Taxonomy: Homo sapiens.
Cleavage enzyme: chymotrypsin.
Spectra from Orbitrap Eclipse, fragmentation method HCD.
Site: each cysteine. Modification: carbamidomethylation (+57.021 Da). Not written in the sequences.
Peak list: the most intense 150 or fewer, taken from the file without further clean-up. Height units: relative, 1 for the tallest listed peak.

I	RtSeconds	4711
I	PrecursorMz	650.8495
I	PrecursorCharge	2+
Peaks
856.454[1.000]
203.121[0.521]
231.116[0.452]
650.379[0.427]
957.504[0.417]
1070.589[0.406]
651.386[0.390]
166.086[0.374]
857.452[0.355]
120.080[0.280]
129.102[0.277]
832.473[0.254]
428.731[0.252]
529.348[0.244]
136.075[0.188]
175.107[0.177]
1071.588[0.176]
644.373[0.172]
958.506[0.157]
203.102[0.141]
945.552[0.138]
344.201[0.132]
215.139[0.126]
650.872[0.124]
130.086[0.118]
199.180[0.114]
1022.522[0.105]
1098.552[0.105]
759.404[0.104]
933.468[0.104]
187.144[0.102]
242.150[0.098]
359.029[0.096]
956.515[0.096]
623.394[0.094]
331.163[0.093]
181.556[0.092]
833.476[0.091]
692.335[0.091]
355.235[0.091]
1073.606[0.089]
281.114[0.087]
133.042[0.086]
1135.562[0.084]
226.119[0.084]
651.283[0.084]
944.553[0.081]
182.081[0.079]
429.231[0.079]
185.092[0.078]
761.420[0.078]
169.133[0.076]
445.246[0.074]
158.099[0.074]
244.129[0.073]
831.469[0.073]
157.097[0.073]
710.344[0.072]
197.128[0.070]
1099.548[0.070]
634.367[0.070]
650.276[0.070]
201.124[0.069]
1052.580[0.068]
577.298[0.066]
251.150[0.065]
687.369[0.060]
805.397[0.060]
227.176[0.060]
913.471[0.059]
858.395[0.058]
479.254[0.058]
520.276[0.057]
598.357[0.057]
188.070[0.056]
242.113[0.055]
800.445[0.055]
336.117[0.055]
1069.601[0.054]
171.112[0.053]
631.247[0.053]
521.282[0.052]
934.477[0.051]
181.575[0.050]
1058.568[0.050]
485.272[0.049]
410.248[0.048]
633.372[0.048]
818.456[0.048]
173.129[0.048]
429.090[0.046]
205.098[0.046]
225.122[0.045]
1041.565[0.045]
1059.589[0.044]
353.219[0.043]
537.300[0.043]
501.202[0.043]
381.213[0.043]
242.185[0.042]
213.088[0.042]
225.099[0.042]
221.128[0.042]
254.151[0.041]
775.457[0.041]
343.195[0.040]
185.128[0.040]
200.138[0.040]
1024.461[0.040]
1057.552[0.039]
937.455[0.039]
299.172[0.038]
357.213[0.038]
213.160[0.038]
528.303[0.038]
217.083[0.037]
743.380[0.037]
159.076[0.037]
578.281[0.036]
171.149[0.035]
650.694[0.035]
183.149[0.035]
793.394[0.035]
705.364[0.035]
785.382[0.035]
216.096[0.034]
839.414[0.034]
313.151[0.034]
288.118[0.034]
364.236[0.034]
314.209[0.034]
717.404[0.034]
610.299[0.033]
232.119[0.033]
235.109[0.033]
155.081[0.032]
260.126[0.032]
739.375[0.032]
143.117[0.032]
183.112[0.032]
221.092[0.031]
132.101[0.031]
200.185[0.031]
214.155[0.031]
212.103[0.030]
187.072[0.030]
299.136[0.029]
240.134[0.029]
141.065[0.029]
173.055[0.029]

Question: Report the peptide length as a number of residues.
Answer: 11 residues in total.

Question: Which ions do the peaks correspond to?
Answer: 132.10 = y1; 529.35 = y4; 644.37 = y5; 759.40 = y6; 856.45 = y7; 428.73 = y7(2+); 957.50 = y8; 479.25 = y8(2+); 1070.59 = y9; 231.12 = b2; 344.20 = b3; 445.25 = b4; 227.18 = y2-H2O; 1052.58 = y9-H2O; 203.12 = a2; 314.21 = internal VLT; 232.12 = b2 M+1; 429.23 = y7(2+) M+1; 857.45 = y7 M+1; 958.51 = y8 M+1; 1071.59 = y9 M+1

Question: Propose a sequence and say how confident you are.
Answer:
* MVLTPDDQRLL: 0.99